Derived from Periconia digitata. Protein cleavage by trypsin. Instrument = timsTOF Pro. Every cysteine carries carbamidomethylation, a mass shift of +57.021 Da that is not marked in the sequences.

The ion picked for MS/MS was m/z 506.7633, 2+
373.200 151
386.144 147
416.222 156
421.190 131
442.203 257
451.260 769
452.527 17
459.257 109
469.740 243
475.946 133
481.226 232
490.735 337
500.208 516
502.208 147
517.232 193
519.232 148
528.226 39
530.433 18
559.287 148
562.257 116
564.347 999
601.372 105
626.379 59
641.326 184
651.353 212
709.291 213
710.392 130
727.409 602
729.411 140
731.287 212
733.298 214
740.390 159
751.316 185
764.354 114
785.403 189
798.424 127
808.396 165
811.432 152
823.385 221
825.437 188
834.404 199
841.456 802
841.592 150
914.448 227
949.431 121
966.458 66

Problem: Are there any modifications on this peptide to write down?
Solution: No, nothing to report.

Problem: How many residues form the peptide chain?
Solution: The peptide is 8 residues long.

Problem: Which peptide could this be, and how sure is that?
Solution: GNNYLYLR
Conf.: confident, 99%

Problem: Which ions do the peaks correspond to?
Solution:
451.260: y3
564.347: y4
727.409: y5
841.456: y6
562.257: b5
710.392: y5-NH3
469.740: y7-NH3^2

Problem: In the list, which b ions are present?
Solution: b5.

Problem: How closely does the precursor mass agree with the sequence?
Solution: The calculated m/z comes out at 506.7642, for an error of -1.7 ppm.

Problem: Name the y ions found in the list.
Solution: y3, y4, y5 and y6.